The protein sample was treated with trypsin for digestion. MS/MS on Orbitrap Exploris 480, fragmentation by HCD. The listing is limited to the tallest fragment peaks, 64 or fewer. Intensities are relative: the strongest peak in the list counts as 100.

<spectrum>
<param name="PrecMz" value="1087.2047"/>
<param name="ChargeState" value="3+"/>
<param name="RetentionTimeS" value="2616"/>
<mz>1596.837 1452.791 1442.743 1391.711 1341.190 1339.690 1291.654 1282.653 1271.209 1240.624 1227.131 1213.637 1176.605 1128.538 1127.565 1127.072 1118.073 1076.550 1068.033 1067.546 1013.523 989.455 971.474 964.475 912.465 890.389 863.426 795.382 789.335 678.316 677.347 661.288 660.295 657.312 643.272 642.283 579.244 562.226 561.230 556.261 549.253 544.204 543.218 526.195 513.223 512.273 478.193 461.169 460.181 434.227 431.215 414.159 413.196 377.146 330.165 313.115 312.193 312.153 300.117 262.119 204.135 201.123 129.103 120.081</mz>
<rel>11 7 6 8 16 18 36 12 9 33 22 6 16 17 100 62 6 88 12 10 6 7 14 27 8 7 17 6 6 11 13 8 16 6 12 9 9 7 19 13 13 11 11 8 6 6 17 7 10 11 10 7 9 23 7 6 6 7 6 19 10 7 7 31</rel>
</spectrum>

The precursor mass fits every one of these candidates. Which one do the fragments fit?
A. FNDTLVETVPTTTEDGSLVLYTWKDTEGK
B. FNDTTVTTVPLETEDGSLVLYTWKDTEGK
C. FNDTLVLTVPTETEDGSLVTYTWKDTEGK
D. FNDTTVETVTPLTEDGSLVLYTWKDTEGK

Candidate D.

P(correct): 0.99
Marked peaks:
1127.565 y20++ isotope
1076.550 y19++
1127.072 y20++
1291.654 y23++
1240.624 y10
120.081 immonium F
964.475 y8
377.146 b3
1227.131 y22++
262.119 b2
561.230 b5-H2O
1339.690 y11
863.426 y7
478.193 b4
1341.190 y24++
660.295 b6-H2O
1176.605 y21++
971.474 y17++
677.347 y6
549.253 y5
556.261 internal PLTED
1068.033 y19-NH3++
1282.653 y23-H2O++
1596.837 y14
434.227 y4
678.316 b6
431.215 internal TTVE
1067.546 y19-H2O++
460.181 b4-H2O
204.135 y2
579.244 b5
661.288 b6-NH3
1391.711 y25++
129.103 y1-H2O
461.169 b4-NH3
330.165 internal TVE
890.389 b8-H2O
201.123 internal TV
1452.791 y12
989.455 b9-H2O
1118.073 y20-H2O++
312.193 internal TPL
789.335 b7-H2O